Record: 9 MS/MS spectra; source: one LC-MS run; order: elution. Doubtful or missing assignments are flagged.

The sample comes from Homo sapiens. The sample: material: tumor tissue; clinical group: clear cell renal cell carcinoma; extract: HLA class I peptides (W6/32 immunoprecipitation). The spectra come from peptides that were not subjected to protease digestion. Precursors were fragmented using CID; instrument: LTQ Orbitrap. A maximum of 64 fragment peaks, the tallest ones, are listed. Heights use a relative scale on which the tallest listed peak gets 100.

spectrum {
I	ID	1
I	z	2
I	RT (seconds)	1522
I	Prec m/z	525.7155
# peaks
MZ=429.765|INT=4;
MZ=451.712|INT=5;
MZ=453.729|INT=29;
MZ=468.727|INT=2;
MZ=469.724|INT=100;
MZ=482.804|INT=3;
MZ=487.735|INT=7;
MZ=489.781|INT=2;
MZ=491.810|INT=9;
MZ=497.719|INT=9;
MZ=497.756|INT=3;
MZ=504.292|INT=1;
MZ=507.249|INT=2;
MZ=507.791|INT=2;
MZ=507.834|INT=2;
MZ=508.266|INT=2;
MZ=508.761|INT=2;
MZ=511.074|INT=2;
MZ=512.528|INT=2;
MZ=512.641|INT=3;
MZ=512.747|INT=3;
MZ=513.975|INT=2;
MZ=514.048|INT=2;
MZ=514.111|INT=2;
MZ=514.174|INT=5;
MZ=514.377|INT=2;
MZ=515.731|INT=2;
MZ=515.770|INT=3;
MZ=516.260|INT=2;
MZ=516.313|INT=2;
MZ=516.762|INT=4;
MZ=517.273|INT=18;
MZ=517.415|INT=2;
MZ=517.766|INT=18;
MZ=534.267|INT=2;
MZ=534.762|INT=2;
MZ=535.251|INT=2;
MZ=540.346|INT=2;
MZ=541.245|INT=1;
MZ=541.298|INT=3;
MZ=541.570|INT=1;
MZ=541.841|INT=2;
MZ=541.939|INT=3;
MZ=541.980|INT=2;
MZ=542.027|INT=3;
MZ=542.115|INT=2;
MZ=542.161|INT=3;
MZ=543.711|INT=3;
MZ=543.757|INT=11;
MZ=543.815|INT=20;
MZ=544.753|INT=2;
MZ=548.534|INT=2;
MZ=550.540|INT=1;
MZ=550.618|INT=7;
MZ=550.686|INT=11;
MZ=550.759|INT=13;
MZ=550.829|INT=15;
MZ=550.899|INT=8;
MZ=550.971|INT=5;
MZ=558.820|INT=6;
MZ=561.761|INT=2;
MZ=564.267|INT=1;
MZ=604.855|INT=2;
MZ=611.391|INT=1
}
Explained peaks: no ion series assigned
Rank 1: unknown

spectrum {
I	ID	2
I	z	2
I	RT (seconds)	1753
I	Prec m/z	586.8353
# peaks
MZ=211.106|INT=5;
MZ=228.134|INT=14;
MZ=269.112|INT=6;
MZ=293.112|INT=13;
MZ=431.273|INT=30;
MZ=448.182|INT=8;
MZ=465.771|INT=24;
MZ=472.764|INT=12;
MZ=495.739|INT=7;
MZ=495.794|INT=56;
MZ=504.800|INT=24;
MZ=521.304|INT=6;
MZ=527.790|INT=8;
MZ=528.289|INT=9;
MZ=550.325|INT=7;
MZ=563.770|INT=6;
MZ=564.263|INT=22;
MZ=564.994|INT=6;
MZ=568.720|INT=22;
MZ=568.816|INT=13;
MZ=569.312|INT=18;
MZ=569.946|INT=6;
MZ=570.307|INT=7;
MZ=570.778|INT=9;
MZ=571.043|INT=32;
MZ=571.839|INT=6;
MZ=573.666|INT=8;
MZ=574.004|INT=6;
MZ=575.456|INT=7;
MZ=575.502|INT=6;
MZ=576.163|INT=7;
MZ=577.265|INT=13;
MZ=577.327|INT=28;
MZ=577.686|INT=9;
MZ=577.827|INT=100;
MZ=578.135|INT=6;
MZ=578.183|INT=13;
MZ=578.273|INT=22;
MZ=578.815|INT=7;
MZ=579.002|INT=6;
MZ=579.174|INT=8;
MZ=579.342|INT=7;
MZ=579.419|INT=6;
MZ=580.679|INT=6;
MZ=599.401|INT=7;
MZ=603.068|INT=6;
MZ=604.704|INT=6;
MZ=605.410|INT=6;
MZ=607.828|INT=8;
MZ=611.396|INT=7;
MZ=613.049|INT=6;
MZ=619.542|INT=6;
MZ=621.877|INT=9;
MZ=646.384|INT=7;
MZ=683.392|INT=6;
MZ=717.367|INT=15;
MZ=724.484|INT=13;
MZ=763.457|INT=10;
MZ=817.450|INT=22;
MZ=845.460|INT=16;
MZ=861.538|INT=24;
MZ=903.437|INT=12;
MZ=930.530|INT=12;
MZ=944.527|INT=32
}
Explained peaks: no ion series assigned
Rank 1: unidentified

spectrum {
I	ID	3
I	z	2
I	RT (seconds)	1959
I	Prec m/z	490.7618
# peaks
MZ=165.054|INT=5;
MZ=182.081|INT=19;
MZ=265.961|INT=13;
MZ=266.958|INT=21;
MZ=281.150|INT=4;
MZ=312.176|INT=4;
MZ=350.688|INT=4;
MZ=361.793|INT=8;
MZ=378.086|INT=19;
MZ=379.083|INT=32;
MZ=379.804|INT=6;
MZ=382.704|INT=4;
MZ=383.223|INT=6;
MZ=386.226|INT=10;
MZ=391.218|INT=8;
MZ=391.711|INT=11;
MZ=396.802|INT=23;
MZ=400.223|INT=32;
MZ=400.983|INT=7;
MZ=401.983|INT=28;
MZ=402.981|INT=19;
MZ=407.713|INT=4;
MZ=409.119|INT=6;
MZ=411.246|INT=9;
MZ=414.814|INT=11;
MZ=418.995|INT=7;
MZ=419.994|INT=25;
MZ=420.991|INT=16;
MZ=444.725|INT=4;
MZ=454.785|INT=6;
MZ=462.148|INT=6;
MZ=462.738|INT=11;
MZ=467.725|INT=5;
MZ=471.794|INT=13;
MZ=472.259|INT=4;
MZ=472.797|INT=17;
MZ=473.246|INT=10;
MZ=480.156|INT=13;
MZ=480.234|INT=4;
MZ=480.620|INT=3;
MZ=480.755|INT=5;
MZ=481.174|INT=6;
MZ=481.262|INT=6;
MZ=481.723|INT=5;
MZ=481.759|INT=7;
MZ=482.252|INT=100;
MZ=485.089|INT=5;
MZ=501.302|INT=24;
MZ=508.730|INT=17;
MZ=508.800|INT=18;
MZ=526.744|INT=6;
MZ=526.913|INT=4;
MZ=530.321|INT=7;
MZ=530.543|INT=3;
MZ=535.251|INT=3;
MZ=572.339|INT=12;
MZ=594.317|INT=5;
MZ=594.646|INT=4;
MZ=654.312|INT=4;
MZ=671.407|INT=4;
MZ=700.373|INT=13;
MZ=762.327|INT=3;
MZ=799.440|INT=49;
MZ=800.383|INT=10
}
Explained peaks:
182.081: y1 +Y
281.150: y2 +V
654.312: y6
700.373: b7
350.688: b7 2+
799.440: b8 +V
400.223: b8 2+
535.251: y5-H2O
391.218: b8-H2O 2+
391.711: b8-NH3 2+
481.759: parent-H2O 2+
482.252: parent-NH3 2+
Rank 1: AVRTTGNVY (prob. 40%)

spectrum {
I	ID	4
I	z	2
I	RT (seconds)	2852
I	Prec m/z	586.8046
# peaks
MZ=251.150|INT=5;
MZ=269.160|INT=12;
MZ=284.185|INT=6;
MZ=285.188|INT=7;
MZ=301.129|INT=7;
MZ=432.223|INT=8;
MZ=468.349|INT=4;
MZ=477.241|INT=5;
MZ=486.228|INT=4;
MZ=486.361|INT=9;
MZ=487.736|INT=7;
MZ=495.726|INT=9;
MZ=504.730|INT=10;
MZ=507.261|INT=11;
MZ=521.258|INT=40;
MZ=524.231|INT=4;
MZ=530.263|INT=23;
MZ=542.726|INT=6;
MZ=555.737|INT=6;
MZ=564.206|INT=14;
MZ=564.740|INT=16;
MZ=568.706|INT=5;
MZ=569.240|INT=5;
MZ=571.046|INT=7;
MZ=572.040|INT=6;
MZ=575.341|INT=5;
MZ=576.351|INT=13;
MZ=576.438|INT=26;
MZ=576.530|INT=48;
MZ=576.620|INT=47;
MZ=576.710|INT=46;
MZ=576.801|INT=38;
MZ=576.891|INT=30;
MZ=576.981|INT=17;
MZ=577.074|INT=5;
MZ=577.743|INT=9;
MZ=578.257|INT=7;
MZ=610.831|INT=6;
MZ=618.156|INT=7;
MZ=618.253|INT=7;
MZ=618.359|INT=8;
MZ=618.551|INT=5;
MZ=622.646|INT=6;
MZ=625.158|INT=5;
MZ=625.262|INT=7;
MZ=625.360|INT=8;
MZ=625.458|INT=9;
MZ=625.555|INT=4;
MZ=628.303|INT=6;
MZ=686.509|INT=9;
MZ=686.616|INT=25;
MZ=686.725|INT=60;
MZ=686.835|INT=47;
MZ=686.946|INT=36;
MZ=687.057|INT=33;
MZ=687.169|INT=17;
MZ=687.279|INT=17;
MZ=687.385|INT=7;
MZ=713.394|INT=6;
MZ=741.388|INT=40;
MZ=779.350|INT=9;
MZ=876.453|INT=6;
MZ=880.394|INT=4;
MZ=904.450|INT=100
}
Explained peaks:
269.160: y2 +HL
432.223: y3 +Y
687.385: y6 +AAI
486.228: b4
628.303: b6 +AA
741.388: b7 +I
904.450: b8 +Y
521.258: b9 2+ +H
251.150: y2-H2O
713.394: a7
876.453: a8
Rank 1: REAEAAIYHL (prob. 75%)

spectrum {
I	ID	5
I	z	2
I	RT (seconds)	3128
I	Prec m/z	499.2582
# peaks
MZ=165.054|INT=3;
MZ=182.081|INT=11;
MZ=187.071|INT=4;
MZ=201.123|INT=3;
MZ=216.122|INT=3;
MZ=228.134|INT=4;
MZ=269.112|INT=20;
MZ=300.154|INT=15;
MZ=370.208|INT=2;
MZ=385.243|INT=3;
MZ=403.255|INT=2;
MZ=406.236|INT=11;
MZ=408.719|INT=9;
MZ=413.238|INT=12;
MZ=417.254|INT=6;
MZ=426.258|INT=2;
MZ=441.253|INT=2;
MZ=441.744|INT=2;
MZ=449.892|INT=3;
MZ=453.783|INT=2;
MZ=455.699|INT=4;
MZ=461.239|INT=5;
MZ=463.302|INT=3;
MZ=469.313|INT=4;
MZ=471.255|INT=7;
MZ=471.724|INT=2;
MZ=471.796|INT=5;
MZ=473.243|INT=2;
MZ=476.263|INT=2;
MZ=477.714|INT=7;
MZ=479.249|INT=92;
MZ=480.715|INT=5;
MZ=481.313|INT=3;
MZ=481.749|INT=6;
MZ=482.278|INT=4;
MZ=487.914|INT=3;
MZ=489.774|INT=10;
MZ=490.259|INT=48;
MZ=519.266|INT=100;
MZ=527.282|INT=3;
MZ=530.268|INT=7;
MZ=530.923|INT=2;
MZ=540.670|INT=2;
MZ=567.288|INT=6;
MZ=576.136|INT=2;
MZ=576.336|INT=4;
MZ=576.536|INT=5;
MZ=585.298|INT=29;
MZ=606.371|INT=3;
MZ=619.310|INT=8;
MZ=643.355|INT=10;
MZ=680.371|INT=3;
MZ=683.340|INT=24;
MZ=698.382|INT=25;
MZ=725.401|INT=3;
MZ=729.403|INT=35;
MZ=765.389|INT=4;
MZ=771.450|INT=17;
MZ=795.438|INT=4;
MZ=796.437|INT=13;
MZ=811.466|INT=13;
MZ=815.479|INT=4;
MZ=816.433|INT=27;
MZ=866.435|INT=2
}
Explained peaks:
182.081: y1 +Y
269.112: y2 +S
479.249: y4 +PL
519.266: b5
729.403: b7 +PL
816.433: b8 +S
408.719: b8 2+
461.239: y4-H2O
201.123: internal LS
Rank 1: HQGPVPLSY (prob. 70%)
Probably co-isolated: GEIINTHTL (2+), giving b2 187.071, b3 300.154, y3 370.208, b4 413.238, y4 471.255, b5 527.282, y5 585.298, y6 698.382, b7 765.389, y7 811.466, b8 866.435

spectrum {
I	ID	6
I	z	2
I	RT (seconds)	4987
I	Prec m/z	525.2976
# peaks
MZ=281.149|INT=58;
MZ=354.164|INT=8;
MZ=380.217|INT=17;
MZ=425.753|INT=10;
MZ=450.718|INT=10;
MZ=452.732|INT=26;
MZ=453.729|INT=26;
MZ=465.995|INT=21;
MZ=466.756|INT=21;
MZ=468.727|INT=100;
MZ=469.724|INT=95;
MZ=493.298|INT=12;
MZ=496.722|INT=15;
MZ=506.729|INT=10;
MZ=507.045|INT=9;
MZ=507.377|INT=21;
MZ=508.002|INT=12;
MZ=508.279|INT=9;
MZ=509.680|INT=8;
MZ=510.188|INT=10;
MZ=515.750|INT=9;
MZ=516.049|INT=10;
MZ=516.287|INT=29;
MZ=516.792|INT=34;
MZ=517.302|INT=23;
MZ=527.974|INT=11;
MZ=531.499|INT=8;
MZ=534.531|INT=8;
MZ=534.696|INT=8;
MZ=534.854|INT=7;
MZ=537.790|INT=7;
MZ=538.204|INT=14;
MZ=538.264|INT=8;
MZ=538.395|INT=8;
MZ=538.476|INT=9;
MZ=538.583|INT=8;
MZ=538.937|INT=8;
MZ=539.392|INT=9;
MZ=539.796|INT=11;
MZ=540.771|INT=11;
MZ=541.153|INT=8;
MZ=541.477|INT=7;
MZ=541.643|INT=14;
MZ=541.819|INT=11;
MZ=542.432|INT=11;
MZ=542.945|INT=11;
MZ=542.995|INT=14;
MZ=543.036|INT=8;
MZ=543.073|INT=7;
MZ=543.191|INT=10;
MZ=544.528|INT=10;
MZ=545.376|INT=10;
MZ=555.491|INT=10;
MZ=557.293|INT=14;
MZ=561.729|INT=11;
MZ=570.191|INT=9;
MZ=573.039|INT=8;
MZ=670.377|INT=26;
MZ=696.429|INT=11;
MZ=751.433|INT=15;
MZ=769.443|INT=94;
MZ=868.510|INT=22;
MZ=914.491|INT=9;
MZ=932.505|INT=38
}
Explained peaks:
281.149: y2 +YV
380.217: y3 +V
493.298: y4 +I
557.293: b5
670.377: b6 +I
769.443: b7 +V
932.505: b8 +Y
751.433: b7-H2O
914.491: b8-H2O
516.287: parent-H2O 2+
516.792: parent-H2O 2+ isotope
Rank 1: SVIEQIVYV (prob. 80%)

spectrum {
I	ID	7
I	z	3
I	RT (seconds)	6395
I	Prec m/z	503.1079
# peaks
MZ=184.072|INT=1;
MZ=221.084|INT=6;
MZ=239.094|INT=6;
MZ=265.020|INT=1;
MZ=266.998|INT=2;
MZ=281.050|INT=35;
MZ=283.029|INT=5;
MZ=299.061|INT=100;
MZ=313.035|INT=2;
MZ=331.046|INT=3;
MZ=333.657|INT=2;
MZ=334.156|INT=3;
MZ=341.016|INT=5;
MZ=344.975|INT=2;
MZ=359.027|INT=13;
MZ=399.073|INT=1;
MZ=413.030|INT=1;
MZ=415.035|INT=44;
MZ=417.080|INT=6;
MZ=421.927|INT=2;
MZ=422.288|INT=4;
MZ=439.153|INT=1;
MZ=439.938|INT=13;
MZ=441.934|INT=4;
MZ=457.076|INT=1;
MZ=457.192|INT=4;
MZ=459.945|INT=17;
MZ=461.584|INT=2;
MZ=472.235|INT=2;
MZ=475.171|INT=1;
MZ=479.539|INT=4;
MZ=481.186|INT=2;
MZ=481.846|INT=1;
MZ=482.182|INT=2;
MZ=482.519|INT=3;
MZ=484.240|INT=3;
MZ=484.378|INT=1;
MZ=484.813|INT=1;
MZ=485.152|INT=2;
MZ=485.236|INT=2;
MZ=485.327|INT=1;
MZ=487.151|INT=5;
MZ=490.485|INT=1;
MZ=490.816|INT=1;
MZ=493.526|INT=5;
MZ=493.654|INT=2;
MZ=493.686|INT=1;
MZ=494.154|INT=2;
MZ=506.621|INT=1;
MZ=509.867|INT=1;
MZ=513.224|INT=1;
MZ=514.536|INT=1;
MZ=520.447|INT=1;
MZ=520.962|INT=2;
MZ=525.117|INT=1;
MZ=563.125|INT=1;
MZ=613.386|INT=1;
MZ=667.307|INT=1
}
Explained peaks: no ion series assigned
Rank 1: unassigned

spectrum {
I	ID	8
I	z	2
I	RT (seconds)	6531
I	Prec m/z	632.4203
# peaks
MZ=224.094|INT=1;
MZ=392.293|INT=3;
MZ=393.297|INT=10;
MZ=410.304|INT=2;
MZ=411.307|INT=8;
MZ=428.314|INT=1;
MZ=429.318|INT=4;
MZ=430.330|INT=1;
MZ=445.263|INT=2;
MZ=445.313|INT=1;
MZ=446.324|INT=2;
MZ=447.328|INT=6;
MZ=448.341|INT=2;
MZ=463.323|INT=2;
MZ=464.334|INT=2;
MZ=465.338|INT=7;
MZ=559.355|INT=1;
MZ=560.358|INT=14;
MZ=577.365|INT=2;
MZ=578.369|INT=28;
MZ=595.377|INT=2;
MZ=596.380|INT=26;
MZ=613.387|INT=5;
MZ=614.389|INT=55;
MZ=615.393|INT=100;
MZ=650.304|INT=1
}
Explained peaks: no ion series assigned
Rank 1: not identified

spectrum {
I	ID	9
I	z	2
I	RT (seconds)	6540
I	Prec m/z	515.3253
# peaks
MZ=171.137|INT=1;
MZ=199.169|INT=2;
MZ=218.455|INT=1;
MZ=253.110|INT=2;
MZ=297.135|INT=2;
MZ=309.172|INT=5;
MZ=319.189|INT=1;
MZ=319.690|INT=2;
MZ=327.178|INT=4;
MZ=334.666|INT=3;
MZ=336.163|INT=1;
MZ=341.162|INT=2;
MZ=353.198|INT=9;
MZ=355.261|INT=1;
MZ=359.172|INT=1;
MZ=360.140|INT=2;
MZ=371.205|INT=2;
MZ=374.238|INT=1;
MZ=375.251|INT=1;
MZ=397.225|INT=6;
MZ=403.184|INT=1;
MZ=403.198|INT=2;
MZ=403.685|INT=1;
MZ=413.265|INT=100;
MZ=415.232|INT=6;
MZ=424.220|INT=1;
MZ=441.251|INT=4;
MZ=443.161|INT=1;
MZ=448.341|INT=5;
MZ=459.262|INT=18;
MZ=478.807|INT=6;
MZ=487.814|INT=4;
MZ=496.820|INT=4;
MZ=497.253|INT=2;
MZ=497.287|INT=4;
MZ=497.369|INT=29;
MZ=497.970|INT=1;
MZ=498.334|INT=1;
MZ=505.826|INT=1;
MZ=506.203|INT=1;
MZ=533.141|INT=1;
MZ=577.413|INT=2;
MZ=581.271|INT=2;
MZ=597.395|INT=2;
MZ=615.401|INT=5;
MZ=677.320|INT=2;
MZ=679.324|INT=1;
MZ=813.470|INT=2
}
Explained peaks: no ion series assigned
Rank 1: unassigned